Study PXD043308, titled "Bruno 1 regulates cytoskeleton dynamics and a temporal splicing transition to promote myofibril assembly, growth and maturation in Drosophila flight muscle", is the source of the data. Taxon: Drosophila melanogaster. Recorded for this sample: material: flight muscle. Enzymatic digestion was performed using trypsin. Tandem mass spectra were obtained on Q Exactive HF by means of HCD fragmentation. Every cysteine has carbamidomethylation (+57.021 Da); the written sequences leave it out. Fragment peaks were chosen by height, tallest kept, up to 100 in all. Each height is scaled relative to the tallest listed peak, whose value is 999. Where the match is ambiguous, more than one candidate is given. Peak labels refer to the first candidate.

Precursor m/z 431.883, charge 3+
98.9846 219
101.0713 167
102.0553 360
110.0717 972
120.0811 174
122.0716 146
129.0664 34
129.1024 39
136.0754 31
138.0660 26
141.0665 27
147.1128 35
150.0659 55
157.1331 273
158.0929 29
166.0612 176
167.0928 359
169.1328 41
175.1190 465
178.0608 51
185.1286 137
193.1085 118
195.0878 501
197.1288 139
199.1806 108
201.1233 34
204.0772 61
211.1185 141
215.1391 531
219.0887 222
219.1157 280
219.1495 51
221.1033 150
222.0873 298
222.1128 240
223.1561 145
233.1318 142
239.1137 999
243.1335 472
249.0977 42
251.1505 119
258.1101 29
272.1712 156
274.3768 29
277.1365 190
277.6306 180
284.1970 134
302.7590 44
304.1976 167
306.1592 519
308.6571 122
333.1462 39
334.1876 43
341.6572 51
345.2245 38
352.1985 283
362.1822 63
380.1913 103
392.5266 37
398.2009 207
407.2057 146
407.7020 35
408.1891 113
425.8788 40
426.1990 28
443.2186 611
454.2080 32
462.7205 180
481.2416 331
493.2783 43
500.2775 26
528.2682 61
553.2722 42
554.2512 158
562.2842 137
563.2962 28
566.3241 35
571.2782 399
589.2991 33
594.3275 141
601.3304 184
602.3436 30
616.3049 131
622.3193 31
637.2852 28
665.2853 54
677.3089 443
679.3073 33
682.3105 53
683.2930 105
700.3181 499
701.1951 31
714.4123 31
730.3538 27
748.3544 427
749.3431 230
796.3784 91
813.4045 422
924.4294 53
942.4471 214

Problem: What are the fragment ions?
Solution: 101.0713 Q immonium; 102.0553 E immonium; 110.0717 H immonium; 158.0929 y1-NH3; 175.1190 y1; 211.1185 a2; 215.1391 int(IE-CO); 221.1033 b2-H2O; 222.1128 y3 2+; 223.1561 int(HI-CO); 239.1137 b2; 243.1335 int(IE); 251.1505 int(HI); 258.1101 int(EQ); 277.6306 y4-NH3 2+; 306.1592 y2; 334.1876 b3-H2O; 341.6572 y5-H2O 2+; 352.1985 b3; 362.1822 int(HIE-H2O); 380.1913 int(HIE); 398.2009 y6-H2O 2+; 407.2057 y6 2+; 425.8788 precursor-H2O 3+; 443.2186 y3; 462.7205 y7-H2O 2+; 481.2416 b4; 493.2783 int(HIEI); 528.2682 y8 2+; 554.2512 y4-NH3; 571.2782 y4; 594.3275 b5; 682.3105 y5-H2O; 683.2930 y5-NH3; 700.3181 y5; 796.3784 y6-NH3; 813.4045 y6; 924.4294 y7-H2O; 942.4471 y7

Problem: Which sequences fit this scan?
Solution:
  THIEIEQHMR (0.99)

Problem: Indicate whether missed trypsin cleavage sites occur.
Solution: Zero missed sites.

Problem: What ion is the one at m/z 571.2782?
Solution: m/z: 571.2782 | Ion: y4 | Description: the last 4 residues (QHMR), charge 1+